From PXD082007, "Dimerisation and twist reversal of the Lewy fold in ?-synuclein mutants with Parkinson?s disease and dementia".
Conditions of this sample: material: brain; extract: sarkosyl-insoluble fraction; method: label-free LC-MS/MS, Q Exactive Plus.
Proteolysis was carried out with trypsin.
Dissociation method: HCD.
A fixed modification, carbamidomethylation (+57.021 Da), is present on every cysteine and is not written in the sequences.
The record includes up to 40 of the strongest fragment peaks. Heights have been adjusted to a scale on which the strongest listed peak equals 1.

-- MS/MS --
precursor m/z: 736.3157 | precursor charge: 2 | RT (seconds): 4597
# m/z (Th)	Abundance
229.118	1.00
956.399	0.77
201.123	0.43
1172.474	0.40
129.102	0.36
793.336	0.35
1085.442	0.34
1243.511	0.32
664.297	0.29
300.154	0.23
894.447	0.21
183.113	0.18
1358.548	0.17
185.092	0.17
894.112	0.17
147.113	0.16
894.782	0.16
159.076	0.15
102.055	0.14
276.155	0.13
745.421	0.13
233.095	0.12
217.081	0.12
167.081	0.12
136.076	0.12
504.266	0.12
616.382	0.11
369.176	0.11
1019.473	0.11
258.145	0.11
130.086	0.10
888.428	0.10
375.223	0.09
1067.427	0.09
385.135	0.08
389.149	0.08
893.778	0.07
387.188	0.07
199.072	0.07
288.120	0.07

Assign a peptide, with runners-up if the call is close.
{"LDASEYECEVEK": "confident"}

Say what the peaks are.
immonium E 102.055 | y1-H2O 129.102 | y1-NH3 130.086 | immonium Y 136.076 | y1 147.113 | int(AS) 159.076 | int(SE-H2O) 199.072 | a2 201.123 | int(SE) 217.081 | b2 229.118 | y2-H2O 258.145 | y2 276.155 | int(ASE) 288.120 | b3 300.154 | b4-H2O 369.176 | y3 375.223 | b4 387.188 | int(CEV) 389.149 | y4 504.266 | y5 664.297 | y6 793.336 | y7 956.399 | y8-H2O 1067.427 | y8 1085.442 | y9 1172.474 | y10 1243.511 | y11 1358.548

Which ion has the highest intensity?
m/z 229.118 is labelled b2, which refers to the first 2 residues (LD), charge 1+.

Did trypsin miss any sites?
Count: 0.

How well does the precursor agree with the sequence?
Theoretical m/z 736.3165; mass error -1.1 ppm.

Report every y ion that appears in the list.
y1, y2, y3, y4, y5, y6, y7, y8, y9, y10 and y11.